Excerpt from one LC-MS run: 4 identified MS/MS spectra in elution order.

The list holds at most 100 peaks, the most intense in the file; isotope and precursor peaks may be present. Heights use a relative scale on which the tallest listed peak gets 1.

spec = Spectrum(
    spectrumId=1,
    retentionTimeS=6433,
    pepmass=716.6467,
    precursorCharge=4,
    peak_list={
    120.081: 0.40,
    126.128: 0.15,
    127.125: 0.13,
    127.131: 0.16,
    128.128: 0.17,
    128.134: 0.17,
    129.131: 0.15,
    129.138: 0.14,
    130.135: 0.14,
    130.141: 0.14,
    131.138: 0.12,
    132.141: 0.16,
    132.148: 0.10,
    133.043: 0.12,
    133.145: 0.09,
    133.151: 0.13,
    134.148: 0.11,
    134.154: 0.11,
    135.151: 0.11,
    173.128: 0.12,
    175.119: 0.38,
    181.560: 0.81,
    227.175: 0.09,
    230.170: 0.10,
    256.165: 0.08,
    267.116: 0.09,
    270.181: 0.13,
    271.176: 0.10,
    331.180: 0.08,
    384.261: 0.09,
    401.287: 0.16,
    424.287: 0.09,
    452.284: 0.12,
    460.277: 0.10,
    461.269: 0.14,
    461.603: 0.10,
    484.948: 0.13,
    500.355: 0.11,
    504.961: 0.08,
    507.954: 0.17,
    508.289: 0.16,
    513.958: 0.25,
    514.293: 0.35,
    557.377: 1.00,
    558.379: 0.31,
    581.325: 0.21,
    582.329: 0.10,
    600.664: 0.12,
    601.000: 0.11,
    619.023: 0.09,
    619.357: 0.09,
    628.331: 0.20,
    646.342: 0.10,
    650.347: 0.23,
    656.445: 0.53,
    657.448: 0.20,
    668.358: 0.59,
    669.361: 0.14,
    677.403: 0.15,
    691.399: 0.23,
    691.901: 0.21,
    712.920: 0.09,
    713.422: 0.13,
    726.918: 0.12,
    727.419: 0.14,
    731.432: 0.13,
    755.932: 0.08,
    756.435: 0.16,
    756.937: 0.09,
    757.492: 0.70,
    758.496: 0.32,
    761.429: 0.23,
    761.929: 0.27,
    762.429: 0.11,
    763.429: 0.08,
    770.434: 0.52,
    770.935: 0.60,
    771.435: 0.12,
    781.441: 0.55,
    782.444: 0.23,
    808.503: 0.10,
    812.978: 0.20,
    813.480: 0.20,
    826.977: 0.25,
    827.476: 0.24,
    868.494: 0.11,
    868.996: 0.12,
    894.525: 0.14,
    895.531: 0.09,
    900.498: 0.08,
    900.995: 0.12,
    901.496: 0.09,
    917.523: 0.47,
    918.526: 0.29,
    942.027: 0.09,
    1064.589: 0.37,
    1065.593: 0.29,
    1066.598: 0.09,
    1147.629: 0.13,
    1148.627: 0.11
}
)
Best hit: (tmtpro)-FESILPRPHASIM(ox)FC(cam)TVGVLLR
Certainty: confident, 99%
Not ruled out: none
Species: Homo sapiens
Identified fragments:
175.119 y1
401.287 y3
500.355 y4
557.377 y5
656.445 y6
757.492 y7
917.523 y8
1064.589 y9
452.284 b1
581.325 b2
668.358 b3
781.441 b4
894.525 b5
691.399 b9++
461.269 b9+++
726.918 b10++
484.948 b10+++
770.434 b11++
513.958 b11+++
826.977 b12++
900.498 b13++
600.664 b13+++
271.176 y2-NH3
384.261 y3-NH3
1147.629 y10-CH4SO
650.347 b3-H2O
761.429 b11-H2O++
424.287 a1
227.175 IL internal
256.165 VGV internal
270.181 GVL internal
646.342 PRPHAS internal
120.081 immonium F
133.043 immonium C(cam)
126.128 reporter
127.125 reporter
127.131 reporter
128.128 reporter
128.134 reporter
129.131 reporter
129.138 reporter
130.135 reporter
130.141 reporter
131.138 reporter
132.141 reporter
132.148 reporter
133.145 reporter
133.151 reporter
134.148 reporter
134.154 reporter
135.151 reporter
461.603 b9+++ M+1
514.293 b11+++ M+1
558.379 y5 M+1
582.329 b2 M+1
601.000 b13+++ M+1
657.448 y6 M+1
669.361 b3 M+1
691.901 b9++ M+1
727.419 b10++ M+1
758.496 y7 M+1
761.929 b11-H2O++ M+1
762.429 b11-H2O++ M+2
770.935 b11++ M+1
771.435 b11++ M+2
782.444 b4 M+1
827.476 b12++ M+1
895.531 b5 M+1
900.995 b13++ M+1
901.496 b13++ M+2
918.526 y8 M+1
1065.593 y9 M+1
1066.598 y9 M+2
1148.627 y10-CH4SO M+1

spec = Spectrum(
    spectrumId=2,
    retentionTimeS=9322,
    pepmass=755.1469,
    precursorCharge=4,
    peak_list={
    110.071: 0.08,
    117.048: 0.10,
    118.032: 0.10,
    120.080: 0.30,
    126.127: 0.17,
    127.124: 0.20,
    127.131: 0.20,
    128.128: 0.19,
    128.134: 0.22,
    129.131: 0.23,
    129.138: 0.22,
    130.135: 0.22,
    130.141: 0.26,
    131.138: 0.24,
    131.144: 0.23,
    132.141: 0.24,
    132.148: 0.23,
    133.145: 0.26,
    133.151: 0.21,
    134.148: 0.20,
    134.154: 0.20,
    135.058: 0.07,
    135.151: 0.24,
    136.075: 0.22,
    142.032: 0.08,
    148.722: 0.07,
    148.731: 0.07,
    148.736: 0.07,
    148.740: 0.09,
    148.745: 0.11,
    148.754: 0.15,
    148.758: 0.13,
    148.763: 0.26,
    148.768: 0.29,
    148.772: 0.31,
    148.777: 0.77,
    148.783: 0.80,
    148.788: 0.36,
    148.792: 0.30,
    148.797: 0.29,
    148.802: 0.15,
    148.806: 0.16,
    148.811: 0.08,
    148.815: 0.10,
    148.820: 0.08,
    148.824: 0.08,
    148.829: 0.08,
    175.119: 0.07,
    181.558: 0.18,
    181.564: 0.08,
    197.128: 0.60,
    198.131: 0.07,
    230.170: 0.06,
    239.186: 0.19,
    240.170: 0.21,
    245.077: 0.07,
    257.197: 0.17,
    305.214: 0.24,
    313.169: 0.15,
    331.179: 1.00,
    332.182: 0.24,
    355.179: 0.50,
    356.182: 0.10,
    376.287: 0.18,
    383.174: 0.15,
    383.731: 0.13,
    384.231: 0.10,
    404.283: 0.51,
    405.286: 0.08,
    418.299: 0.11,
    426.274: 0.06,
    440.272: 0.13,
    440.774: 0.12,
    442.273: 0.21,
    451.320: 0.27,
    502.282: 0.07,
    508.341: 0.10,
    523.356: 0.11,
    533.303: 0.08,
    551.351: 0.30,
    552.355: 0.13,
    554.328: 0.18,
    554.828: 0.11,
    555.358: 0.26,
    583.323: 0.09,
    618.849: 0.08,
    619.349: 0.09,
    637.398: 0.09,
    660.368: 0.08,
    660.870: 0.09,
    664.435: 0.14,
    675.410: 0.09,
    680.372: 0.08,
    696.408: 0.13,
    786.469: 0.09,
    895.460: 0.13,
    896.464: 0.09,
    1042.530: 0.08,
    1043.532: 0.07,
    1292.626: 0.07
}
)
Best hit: (tmtpro)-HLPNLLDETQIFSYFSQFGTVTR
Certainty: confident, 99%
Not ruled out: none
Species: Homo sapiens
Identified fragments:
175.119 y1
533.303 y5
680.372 y6
895.460 y8
1042.530 y9
1292.626 y11
442.273 b1
555.358 b2
383.731 b4++
440.272 b5++
554.328 b7++
618.849 b8++
660.368 b9-H2O++
110.071 immonium H
120.080 immonium F
136.075 immonium Y
305.214 tag ion
126.127 reporter
127.124 reporter
127.131 reporter
128.128 reporter
128.134 reporter
129.131 reporter
129.138 reporter
130.135 reporter
130.141 reporter
131.138 reporter
131.144 reporter
132.141 reporter
132.148 reporter
133.145 reporter
133.151 reporter
134.148 reporter
134.154 reporter
135.151 reporter
384.231 b4++ M+1
440.774 b5++ M+1
554.828 b7++ M+1
619.349 b8++ M+1
660.870 b9-H2O++ M+1
896.464 y8 M+1
1043.532 y9 M+1

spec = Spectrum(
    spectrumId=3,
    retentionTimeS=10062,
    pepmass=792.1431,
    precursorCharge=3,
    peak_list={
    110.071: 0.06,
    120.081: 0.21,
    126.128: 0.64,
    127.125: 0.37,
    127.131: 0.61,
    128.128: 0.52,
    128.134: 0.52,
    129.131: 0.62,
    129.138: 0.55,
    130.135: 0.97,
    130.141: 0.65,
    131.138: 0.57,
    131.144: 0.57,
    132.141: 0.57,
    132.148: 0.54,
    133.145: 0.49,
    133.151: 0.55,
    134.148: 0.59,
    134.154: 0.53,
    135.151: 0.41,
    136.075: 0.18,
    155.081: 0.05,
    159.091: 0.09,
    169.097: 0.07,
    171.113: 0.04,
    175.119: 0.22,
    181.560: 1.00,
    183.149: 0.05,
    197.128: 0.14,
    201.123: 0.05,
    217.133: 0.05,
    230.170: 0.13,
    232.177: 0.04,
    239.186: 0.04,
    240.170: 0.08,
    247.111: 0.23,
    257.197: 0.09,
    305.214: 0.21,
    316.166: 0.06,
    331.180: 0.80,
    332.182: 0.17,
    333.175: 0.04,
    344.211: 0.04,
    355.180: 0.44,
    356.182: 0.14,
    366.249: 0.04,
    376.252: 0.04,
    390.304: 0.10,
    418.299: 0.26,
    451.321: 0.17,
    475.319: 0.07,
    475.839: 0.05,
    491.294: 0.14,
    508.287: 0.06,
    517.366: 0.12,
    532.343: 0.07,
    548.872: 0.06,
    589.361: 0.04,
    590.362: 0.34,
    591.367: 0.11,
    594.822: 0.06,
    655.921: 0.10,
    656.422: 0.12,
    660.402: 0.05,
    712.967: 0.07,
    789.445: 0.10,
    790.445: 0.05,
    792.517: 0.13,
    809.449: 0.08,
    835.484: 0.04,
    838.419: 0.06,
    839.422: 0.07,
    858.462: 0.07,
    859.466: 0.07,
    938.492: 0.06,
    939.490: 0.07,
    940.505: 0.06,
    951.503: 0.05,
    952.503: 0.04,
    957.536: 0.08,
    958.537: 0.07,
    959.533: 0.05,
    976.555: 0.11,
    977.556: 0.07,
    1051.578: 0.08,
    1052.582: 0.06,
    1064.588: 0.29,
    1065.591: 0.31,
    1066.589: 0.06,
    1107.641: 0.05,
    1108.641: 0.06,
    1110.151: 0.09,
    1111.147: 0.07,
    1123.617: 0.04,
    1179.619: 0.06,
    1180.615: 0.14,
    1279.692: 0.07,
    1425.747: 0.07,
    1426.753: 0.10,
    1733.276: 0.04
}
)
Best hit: (tmtpro)-LVK(tmtpro)FVDILTNWYVR
Certainty: confident, 99%
Not ruled out: none
Species: Homo sapiens
Identified fragments:
175.119 y1
838.419 y6
951.503 y7
1064.588 y8
1179.619 y9
1425.747 y11
418.299 b1
517.366 b2
548.872 b4++
655.921 b6++
390.304 a1
120.081 immonium F
136.075 immonium Y
159.091 immonium W
305.214 tag ion
126.128 reporter
127.125 reporter
127.131 reporter
128.128 reporter
128.134 reporter
129.131 reporter
129.138 reporter
130.135 reporter
130.141 reporter
131.138 reporter
131.144 reporter
132.141 reporter
132.148 reporter
133.145 reporter
133.151 reporter
134.148 reporter
134.154 reporter
135.151 reporter
656.422 b6++ M+1
952.503 y7 M+1
1065.591 y8 M+1
1066.589 y8 M+2
1426.753 y11 M+1

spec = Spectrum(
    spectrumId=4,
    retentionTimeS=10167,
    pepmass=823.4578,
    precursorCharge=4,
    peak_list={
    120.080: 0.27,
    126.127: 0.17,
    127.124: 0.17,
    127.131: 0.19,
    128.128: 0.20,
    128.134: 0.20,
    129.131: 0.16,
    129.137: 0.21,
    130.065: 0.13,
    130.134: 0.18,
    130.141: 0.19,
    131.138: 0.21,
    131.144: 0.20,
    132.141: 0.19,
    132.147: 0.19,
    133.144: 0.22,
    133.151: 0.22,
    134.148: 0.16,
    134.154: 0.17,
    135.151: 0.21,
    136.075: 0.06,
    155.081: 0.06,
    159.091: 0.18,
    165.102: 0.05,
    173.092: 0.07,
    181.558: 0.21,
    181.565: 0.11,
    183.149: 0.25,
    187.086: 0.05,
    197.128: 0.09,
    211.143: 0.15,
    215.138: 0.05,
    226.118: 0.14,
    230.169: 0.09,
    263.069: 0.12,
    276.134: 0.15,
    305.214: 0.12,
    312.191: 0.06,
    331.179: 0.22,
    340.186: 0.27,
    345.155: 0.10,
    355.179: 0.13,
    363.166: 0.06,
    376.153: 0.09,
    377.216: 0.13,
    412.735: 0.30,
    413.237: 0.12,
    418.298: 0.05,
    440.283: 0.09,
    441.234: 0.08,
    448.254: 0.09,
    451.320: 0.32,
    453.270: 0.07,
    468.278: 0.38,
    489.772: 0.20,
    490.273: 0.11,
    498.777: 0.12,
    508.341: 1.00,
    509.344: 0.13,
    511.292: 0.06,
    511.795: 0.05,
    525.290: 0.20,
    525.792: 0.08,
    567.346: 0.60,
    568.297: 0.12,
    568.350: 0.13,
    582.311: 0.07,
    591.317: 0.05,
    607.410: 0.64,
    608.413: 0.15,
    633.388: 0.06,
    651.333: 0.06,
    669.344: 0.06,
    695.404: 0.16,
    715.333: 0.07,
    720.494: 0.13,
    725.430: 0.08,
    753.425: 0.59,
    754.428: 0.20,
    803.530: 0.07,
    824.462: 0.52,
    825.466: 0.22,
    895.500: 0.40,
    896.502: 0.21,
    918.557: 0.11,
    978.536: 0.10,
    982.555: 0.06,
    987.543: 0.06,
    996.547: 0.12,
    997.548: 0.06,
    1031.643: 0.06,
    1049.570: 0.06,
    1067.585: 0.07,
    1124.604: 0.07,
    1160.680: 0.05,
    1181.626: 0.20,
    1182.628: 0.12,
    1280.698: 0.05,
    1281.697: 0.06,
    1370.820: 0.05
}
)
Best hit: (tmtpro)-YVWAATAGGVFQSITPIEIDM(ox)IVGK(tmtpro)
Certainty: confident, 99%
Not ruled out: none
Species: Homo sapiens
Identified fragments:
451.320 y1
508.341 y2
607.410 y3
720.494 y4
982.555 y6
468.278 b1
567.346 b2
753.425 b3
895.500 b5
996.547 b6
1067.585 b7
1124.604 b8
1181.626 b9
1280.698 b10
803.530 y5-CH4SO
918.557 y6-CH4SO
1031.643 y7-CH4SO
1160.680 y8-CH4SO
1370.820 y10-CH4SO
978.536 b6-H2O
1049.570 b7-H2O
440.283 a1
725.430 a3
155.081 AT-H2O internal
173.092 AT internal
183.149 PI-CO internal
197.128 IT-H2O internal
211.143 PI internal
215.138 IT internal
263.069 DM(ox) internal
276.134 FQ internal
312.191 ITP internal
340.186 PIE internal
345.155 FQS-H2O internal
363.166 FQS internal
376.153 IDM(ox) internal
441.234 TPIE internal
453.270 PIEI internal
568.297 PIEID internal
715.333 PIEIDM(ox) internal
120.080 immonium F
136.075 immonium Y
159.091 immonium W
305.214 tag ion
126.127 reporter
127.124 reporter
127.131 reporter
128.128 reporter
128.134 reporter
129.131 reporter
129.137 reporter
130.134 reporter
130.141 reporter
131.138 reporter
131.144 reporter
132.141 reporter
132.147 reporter
133.144 reporter
133.151 reporter
134.148 reporter
134.154 reporter
135.151 reporter
509.344 y2 M+1
568.350 b2 M+1
608.413 y3 M+1
754.428 b3 M+1
896.502 b5 M+1
997.548 b6 M+1
1182.628 b9 M+1
1281.697 b10 M+1

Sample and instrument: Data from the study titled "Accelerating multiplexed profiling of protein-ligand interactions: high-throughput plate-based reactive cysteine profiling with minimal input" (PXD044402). This sample is of Homo sapiens origin. The study develops a plate-based, low-input, 18-plex TMT reactive cysteine profiling platform and uses it to screen electrophile libraries and covalent drugs for cysteine engagement in native human cell proteomes. Compound-treated lysates are labelled with a desthiobiotin iodoacetamide probe, multiplexed with TMT, enriched on streptavidin and analysed by LC-MS/MS. enzyme=trypsin. Measured on Orbitrap Eclipse (HCD).